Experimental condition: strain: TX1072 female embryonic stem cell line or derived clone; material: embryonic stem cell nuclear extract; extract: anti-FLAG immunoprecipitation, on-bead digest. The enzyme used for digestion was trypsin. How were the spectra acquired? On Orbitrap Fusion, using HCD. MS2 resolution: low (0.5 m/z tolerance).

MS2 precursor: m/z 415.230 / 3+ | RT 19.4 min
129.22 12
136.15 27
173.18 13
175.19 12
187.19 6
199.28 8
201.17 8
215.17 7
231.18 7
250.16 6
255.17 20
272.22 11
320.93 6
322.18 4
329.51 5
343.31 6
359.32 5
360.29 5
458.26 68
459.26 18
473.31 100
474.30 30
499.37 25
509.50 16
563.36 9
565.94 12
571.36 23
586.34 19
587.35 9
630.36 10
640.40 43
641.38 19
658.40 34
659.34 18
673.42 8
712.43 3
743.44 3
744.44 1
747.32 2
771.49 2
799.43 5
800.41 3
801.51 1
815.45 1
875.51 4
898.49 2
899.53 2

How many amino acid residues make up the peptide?
The peptide is 12 residues long.

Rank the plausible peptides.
{"RSVDISLGGSPR": "almost certain, 99%"}

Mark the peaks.
129.22: a1
175.19: y1
255.17: y2-NH3
272.22: y2
320.93: b6-H2O^2+
343.31: b3
359.32: y3
458.26: b4
459.26: b4 13C
473.31: y5
474.30: y5 13C
571.36: b5
586.34: y6
587.35: y6 13C
640.40: b6-H2O
641.38: b6-H2O 13C
658.40: b6
659.34: b6 13C
673.42: y7
771.49: b7

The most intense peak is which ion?
m/z: 473.31 | Ion: y5 | Description: the last 5 residues (GGSPR), charge 1+

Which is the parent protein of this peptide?
Pleckstrin homology domain-containing family A member 7 (Plekha7, Q3UIL6), residues 600 to 611.